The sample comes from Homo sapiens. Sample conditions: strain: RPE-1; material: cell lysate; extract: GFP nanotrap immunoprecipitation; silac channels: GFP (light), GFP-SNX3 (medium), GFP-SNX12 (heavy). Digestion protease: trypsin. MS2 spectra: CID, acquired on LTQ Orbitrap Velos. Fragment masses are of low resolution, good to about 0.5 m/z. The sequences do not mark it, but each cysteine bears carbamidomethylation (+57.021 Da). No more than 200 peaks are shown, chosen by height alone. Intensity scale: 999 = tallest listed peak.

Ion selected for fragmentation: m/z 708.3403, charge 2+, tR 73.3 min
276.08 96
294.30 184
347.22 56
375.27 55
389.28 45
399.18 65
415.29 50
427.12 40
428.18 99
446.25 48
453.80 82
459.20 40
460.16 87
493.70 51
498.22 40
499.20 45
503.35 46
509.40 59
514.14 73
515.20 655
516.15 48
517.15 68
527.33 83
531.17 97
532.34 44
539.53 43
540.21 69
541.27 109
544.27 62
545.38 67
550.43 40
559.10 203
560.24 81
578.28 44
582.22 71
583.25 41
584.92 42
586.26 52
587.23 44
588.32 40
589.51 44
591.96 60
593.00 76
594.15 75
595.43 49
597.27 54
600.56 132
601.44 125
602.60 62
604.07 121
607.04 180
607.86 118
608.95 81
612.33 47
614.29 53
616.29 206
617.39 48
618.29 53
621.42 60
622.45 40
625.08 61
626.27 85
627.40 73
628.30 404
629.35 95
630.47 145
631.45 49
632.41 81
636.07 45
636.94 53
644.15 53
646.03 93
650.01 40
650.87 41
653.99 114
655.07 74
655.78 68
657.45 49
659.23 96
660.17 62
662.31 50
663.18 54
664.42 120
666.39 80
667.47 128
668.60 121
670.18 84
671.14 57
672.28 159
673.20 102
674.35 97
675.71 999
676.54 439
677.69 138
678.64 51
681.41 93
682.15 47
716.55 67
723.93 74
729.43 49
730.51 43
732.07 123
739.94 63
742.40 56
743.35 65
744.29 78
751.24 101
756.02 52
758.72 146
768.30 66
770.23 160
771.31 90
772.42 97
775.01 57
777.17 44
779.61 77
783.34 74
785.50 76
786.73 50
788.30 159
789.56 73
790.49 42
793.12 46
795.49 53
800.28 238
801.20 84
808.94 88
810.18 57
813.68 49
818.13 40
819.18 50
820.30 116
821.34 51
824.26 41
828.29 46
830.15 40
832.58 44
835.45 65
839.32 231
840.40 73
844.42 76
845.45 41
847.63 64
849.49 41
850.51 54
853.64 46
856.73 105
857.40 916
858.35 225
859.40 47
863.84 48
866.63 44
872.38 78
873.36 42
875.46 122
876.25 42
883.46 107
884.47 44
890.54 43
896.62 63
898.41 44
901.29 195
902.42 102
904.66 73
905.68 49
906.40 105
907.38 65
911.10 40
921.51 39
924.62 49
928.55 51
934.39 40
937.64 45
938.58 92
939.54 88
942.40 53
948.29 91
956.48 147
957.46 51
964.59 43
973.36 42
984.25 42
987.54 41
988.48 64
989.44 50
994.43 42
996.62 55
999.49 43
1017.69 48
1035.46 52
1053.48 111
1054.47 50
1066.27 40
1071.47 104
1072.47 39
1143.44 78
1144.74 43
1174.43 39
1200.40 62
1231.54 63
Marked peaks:
- y3, 428.18
- b4, 460.16
- y4, 515.20
- y4 M+1, 516.15
- a5, 531.17
- b5-H2O, 541.27
- b5, 559.10
- b5 M+1, 560.24
- b6, 616.29
- b6 M+1, 617.39
- y5, 628.30
- y5 M+1, 629.35
- b8-H2O, 770.23
- b8-H2O M+1, 771.31
- b8, 788.30
- y7, 800.28
- y7 M+1, 801.20
- y8, 857.40
- y8 M+1, 858.35
- b9-H2O, 883.46
- b9-H2O M+1, 884.47
- y9, 956.48
- y9 M+1, 957.46
- b10, 988.48
- b10 M+1, 989.44
- y10-H2O, 1053.48
- y10, 1071.47
- y10 M+1, 1072.47
- y11, 1231.54
Candidate: ALCDVGTAISCSR[+6.0201]
Confidence: firm, 99%
Close rivals: none in contention
Modifications: a heavy SILAC label on R13 | Chemical formula: C49[13C]6H96N18O21S2 | Theoretical neutral mass: 1414.6640 Da | Intensity explained: 27% | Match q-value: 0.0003 | Protein's organism: Homo sapiens | Order not shown by the fragments: A1-L2, T7-A8, C11-R13